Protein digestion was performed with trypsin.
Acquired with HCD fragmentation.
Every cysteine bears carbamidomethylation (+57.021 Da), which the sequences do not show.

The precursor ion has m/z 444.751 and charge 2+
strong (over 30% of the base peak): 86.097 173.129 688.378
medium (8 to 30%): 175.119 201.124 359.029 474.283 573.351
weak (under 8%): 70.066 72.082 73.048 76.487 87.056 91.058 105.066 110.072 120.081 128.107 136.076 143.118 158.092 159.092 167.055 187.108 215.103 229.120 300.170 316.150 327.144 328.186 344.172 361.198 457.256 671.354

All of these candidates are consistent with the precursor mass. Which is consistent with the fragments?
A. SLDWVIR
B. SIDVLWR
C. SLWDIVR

Option B, SIDVLWR.

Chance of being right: 99%
Fragment annotation: 173.129 -> a2, 688.378 -> y5, 86.097 -> Imm-L/I, 573.351 -> y4, 201.124 -> b2, 175.119 -> y1, 474.283 -> y3, 72.082 -> Imm-V, 316.150 -> b3, 187.108 -> internal-DV-CO, 344.172 -> y2-NH3, 159.092 -> Imm-W, 361.198 -> y2, 215.103 -> internal-DV, 328.186 -> internal-IDV, 457.256 -> y3-NH3, 158.092 -> y1-NH3, 300.170 -> internal-LW, 671.354 -> y5-NH3, 229.120 -> internal-ID